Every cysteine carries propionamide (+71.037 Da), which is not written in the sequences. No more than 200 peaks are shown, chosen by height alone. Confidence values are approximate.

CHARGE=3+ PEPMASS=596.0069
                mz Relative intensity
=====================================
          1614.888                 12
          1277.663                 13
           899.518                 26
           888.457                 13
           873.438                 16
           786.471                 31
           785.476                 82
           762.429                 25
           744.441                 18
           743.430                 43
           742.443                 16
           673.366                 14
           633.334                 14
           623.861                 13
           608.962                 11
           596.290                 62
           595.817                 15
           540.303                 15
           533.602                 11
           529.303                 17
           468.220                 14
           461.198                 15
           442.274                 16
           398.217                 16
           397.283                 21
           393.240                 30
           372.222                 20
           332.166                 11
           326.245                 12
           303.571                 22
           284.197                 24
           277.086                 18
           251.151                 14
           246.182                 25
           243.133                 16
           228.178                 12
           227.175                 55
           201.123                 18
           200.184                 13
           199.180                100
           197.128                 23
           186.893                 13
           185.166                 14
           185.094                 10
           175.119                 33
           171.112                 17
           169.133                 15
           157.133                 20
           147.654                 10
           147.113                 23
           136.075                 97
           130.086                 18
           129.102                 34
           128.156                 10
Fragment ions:
147.113  y1
246.182  y2
785.476  y7
393.240  y7++
899.518  y8
227.175  b2
326.245  b3
397.283  b4
129.102  y1-H2O
130.086  y1-NH3
199.180  a2
284.197  int(IVA)
332.166  int(AIM(ox))
540.303  int(PSILE)
200.184  a2 13C
228.178  b2 13C
Leading candidate: IIVAIM(ox)ETNPSILEVK - 90%
Chemical formula: C80H140N18O25S | Monoisotopic mass: 1784.9958 Da | Precursor error: +1.7 ppm | Matched intensity: 39% | Cleavages seen: 7 of 15 | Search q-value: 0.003 | Source protein: Rab11 family-interacting protein 3 (RAB11FIP3, A0A3Q1LHY8) | Measured neutral mass: 1784.999 Da

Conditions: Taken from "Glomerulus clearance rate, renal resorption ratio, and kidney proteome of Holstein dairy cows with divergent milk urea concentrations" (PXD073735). Sample from Bos taurus. Experimental condition: strain: German Holstein; material: kidney cortex and medulla; medium: total mixed ration, 15% crude protein. The protease here was trypsin. Spectra were acquired on Q Exactive HF.